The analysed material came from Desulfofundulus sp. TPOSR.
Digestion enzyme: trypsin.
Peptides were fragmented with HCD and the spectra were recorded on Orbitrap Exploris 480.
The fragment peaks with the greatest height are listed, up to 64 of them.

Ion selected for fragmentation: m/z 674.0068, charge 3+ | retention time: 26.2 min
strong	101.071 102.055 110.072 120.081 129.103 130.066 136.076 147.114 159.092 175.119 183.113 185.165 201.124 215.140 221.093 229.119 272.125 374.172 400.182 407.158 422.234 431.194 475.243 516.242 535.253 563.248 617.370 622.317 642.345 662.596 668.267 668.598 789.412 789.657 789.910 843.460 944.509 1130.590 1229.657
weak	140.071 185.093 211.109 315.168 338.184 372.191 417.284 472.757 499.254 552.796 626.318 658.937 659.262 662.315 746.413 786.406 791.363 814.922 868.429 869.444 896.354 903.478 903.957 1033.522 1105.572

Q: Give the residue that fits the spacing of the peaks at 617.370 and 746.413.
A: A residue mass of 129.043, that of glutamate (E), matches the observed gap of 129.043.

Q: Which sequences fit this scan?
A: EVYGADGVVWTPEAEAKAK
P(correct): 99%

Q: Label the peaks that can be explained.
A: a1 = 102.055 | y1-H2O = 129.103 | Y immonium = 136.076 | y1 = 147.114 | W immonium = 159.092 | a2 = 201.124 | b2-H2O = 211.109 | internal-YG = 221.093 | b2 = 229.119 | internal-DGV = 272.125 | b3-H2O = 374.172 | internal-YGAD = 407.158 | y4 = 417.284 | y8^2 = 422.234 | b4-H2O = 431.194 | y9^2 = 472.757 | y6 = 617.370 | internal-PEAEAK = 626.318 | y7 = 746.413 | y15^2 = 786.406 | b8 = 791.363 | y16^2 = 814.922 | y8 = 843.460 | y9 = 944.509 | y10 = 1130.590 | y11 = 1229.657

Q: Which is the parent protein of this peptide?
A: Formate--tetrahydrofolate ligase (fhs, A0A1M6DXT7, Desulfofundulus thermosubterraneus), residues 482 to 500.

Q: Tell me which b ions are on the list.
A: b2 and b8.

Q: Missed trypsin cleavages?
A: The number of missed sites is 1: after K17.

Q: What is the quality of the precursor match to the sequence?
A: The computed m/z is 674.0056; the error is therefore +1.8 ppm.